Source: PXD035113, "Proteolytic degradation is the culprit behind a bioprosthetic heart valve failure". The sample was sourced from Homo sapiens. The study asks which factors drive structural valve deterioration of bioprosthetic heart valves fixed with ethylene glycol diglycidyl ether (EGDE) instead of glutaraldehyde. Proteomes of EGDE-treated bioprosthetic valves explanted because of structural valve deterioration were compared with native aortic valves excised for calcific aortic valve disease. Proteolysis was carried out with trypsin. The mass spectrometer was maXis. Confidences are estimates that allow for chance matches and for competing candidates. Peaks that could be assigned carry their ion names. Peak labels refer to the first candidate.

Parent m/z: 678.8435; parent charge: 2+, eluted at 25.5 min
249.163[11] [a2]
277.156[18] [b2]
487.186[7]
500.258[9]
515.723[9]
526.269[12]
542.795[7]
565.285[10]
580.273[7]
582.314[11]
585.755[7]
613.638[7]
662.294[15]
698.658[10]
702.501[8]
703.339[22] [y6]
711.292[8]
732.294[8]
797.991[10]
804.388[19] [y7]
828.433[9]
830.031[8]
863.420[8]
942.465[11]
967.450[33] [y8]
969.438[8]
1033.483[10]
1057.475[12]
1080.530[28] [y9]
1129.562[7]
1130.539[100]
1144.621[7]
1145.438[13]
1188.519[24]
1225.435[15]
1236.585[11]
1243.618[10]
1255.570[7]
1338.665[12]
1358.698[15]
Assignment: IYLYTLN[+0.9840]DNAR, probability 50% or IYLYTLNDN[+0.9840]AR, probability 40%
The site of the modification is ambiguous.
Measured neutral mass: 1355.672 Da